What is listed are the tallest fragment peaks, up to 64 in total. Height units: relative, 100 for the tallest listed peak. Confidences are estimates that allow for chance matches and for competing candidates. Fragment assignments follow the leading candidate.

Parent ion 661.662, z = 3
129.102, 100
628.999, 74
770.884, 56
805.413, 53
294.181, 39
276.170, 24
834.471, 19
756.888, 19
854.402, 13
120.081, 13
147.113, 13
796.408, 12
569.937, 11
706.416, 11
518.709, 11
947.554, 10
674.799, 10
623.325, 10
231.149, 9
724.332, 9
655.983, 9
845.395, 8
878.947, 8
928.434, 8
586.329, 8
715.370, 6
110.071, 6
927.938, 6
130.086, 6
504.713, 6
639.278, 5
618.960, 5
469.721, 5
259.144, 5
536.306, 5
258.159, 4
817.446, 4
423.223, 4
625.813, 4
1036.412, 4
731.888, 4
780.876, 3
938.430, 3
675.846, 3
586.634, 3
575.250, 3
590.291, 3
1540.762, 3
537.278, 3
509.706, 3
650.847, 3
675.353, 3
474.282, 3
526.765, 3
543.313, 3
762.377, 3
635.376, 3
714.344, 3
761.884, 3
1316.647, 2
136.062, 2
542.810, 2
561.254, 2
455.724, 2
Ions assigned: 147.113 [y1] | 294.181 [y2] | 423.223 [y3] | 536.306 [y4] | 635.376 [y5] | 706.416 [y6] | 834.471 [y7] | 947.554 [y8] | 474.282 [y8++] | 542.810 [y9++] | 586.329 [y10++] | 650.847 [y11++] | 715.370 [y12++] | 854.402 [y14++] | 569.937 [y14+++] | 927.938 [y15++] | 618.960 [y15+++] | 276.170 [b2] | 1036.412 [b8] | 518.709 [b8++] | 575.250 [b9++] | 639.278 [b10++] | 674.799 [b11++] | 724.332 [b12++] | 780.876 [b13++] | 845.395 [b14++] | 129.102 [y1-H2O] | 130.086 [y1-NH3] | 817.446 [y7-NH3] | 756.888 [y13-H3PO4++] | 805.413 [y14-H3PO4++] | 878.947 [y15-H3PO4++] | 258.159 [b2-H2O] | 259.144 [b2-NH3] | 714.344 [b6-H3PO4] | 938.430 [b8-H3PO4] | 469.721 [b8-H3PO4++] | 509.706 [b8-H2O++] | 590.291 [b10-H3PO4++] | 625.813 [b11-H3PO4++] | 731.888 [b13-H3PO4++] | 796.408 [b14-H3PO4++] | 628.999 [p-H3PO4+++] | 655.983 [p-NH3+++] | 110.071 [Imm-H] | 120.081 [Imm-F] | 543.313 [y9++ isotope] | 928.434 [y15++ isotope]
Best match: KFPT(+79.97)EESHIQAVLEFK
Assignment confidence: confident
Mods: phosphorylation on T4 | Chemical formula: C88H136N21O29P | Matched intensity: 84% | Backbone bonds with an ion: 14 of 15 | Measured neutral mass: 1981.964 Da | Order not fixed by the main ion series: P3-T4

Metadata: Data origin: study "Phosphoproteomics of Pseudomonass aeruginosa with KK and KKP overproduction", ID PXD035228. Sampled organism(s): Pseudomonas aeruginosa PAO1. The sample: strain: PAO1; genotype: overexpression of pfkA-pfkB-pfpC (KKP) from pHERD20T; treatment: L-arabinose induction; medium: LB with ampicillin. Enzymatic digestion was performed using trypsin. Spectra were recorded on Q Exactive HF using HCD fragmentation.